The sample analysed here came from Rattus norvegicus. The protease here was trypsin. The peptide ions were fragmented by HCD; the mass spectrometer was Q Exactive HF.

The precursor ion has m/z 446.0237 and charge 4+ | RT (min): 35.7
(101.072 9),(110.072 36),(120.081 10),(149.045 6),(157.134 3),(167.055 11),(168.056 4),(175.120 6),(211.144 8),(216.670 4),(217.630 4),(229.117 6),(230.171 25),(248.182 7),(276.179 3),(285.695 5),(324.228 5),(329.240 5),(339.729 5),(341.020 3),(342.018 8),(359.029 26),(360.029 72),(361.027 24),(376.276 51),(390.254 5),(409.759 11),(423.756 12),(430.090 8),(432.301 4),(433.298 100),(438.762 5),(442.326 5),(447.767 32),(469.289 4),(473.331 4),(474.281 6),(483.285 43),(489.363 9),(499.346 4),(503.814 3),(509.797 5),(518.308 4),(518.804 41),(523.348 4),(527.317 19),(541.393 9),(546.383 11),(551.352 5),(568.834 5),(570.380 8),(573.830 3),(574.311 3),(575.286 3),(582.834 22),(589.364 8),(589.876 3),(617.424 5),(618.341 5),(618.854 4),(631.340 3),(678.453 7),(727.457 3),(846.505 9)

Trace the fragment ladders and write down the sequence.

In neutral form, the 4+ precursor at m/z 446.0237 has a mass of 1780.066 Da.

y ladder (C-terminus first), start = water + proton (19.018):
y1 376.276: +357.258 = K(+229.16)
y2 433.298: +57.022 = G
y3 546.383: +113.085 = L/I
y4 617.424: +71.041 = A
From the final y ion to the whole peptide (MH+): 1163.65 = residues not identified by this step

The b ladder begins at 1.007 (a proton) and is read from the N-terminus:
b1 329.240: +328.233 = V with the terminal +229.16
b2 442.326: +113.086 = L/I
b3 541.393: +99.067 = V
b4 678.453: +137.060 = H

Across the two ladders, b 678.453 to the complement of y 617.424: 486.20 = residues not identified by this step

Reading, N- to C-terminus: [TMT6plex]-VLVH(486.20 Da)ALGK[TMT6plex] (unresolved stretches are given as masses). Each L may be isoleucine.

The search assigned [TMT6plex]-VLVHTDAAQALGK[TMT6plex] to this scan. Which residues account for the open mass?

Gap 486.20 -> TDAAQ (486.207)
The peptide's calculated mass is 1780.061 Da.

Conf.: very strong
Annotation: 376.276: y(1), 433.298: y(2), 546.383: y(3), 617.424: y(4), 329.240: b(1), 442.326: b(2), 541.393: b(3), 678.453: b(4), 339.729: b(4)++, 390.254: b(5)++, 447.767: b(6)++, 483.285: b(7)++, 518.804: b(8)++, 582.834: b(9)++, 438.762: b(6)-H2O++, 474.281: b(7)-H2O++, 509.797: b(8)-H2O++, 573.830: b(9)-H2O++, 101.072: imm Q, 110.072: imm H, 230.171: intact tag